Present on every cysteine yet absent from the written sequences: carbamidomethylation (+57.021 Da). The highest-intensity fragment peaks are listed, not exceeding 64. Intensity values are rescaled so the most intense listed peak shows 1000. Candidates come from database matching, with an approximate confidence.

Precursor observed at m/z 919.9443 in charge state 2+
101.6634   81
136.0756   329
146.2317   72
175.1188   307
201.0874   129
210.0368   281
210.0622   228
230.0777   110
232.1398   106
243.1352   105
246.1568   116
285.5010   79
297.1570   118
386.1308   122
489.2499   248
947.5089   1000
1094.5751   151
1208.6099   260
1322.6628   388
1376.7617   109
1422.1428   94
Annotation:
y1 +R: 175.1188
y2 +A: 246.1568
y4 +GW: 489.2499
y8: 947.5089
y9 +F: 1094.5751
y10 +N: 1208.6099
y11 +N: 1322.6628
b5-H2O: 386.1308
GDG internal: 230.0777
Match: SSGDGINNFPFTIGWAR, 0.90
Modified residues: none
Elemental formula: C83H119N23O25
Precursor mass error: -0.4 ppm
Cleavages seen: 7 of 16
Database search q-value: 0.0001
Protein: Outer membrane protein assembly factor BamA (bamA, Q0KA24)
Organism: Cupriavidus necator
Order taken from the database: S1-I6, P10-I13, G14-W15

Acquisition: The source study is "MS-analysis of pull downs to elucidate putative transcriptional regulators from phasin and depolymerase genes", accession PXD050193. Species: Cupriavidus necator H16. The sample: strain: Re2058/pCB113 (derived from H16); material: promoter pull-down eluate from crude protein extract; medium: mineral salts medium with canola oil and urea; treatment: promoter DNA pull-down. Proteolytic enzyme: trypsin. Run on Q Exactive HF. Fragment m/z values are singly charged equivalents where a charge could be assigned, and as recorded otherwise.